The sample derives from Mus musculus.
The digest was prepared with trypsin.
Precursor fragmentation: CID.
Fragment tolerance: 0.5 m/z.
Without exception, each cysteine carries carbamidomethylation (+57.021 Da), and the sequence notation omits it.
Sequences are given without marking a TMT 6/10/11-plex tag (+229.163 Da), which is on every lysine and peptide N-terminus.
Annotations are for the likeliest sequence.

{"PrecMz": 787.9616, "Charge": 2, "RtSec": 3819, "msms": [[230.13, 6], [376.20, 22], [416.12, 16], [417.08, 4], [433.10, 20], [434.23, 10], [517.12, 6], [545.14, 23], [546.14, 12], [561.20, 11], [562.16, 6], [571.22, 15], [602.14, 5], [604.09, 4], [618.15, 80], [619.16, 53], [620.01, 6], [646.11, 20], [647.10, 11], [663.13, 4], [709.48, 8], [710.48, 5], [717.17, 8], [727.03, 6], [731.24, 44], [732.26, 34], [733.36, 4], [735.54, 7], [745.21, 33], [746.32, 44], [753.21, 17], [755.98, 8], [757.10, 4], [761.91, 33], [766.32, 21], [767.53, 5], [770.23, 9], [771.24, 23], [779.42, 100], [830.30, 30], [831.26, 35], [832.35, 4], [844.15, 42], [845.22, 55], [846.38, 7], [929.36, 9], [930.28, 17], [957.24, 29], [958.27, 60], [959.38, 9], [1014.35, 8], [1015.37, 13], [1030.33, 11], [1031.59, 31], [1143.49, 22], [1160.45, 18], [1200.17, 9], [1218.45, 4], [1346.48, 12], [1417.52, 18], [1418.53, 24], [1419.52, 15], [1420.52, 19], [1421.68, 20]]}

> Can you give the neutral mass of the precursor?
By the relation M = (m/z − 1.00728) × 2, M is 1573.909 Da.

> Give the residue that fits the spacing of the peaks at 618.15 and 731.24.
For a gap of 113.09, the match is leucine or isoleucine (L/I), with residue mass 113.08.

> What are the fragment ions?
376.20 (y(1)) | 433.10 (y(2)) | 561.20 (y(3)) | 618.15 (y(4)) | 731.24 (y(5)) | 830.30 (y(6)) | 929.36 (y(7)) | 1030.33 (y(8)) | 545.14 (b(3)) | 646.11 (b(4)) | 745.21 (b(5)) | 844.15 (b(6)) | 957.24 (b(7)) | 1014.35 (b(8)) | 571.22 (y(9)-H2O^2+) | 517.12 (a(3)) | 717.17 (a(5)) | 416.12 (b(2) or y(2)-NH3) | 647.10 (b(4) 13C)

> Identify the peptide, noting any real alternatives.
#1 GEETVVIGQGK, probability 99%